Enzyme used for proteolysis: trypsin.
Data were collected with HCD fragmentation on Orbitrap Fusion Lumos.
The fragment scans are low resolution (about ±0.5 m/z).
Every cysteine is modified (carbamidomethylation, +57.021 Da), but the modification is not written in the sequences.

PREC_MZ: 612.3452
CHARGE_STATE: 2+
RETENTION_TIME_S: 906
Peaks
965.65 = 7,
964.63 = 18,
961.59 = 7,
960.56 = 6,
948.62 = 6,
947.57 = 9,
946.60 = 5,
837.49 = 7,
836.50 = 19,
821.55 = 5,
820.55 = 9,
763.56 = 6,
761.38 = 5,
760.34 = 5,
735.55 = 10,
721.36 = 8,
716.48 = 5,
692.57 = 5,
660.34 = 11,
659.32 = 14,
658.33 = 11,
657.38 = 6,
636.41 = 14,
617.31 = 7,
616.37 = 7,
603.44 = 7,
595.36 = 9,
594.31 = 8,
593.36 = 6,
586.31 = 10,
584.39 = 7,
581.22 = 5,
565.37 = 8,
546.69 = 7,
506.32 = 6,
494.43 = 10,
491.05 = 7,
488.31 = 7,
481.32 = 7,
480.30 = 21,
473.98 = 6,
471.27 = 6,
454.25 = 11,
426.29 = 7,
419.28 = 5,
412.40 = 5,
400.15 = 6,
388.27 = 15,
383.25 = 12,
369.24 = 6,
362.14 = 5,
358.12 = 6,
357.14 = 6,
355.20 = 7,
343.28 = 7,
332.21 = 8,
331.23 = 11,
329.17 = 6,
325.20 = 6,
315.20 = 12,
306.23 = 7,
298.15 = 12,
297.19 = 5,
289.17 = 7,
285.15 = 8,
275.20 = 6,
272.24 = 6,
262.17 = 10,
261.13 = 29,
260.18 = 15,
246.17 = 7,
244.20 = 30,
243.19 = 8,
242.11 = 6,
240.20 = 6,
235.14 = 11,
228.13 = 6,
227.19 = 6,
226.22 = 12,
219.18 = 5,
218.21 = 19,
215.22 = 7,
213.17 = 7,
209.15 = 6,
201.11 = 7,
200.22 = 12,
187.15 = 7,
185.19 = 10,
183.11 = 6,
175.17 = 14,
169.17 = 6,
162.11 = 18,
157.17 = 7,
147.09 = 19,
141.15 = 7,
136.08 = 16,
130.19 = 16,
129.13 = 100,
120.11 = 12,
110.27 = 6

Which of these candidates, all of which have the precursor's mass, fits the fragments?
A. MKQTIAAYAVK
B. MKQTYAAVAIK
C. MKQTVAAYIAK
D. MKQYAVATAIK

C
Tally of matched b and y ions: 10 for A, 9 for B, 13 for C and 8 for D.

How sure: 0.99
Marked peaks: 147.09: y(1), 218.21: y(2), 331.23: y(3), 494.43: y(4), 565.37: y(5), 636.41: y(6), 735.55: y(7), 836.50: y(8), 964.63: y(9), 260.18: b(2), 388.27: b(3), 659.32: b(6), 129.13: y(1)-H2O, 200.22: y(2)-H2O, 946.60: y(9)-H2O, 947.57: y(9)-NH3, 242.11: b(2)-H2O, 243.19: b(2)-NH3, 471.27: b(4)-H2O, 136.08: imm(Y), 837.49: y(8) isotope, 948.62: y(9)-NH3 isotope, 965.65: y(9) isotope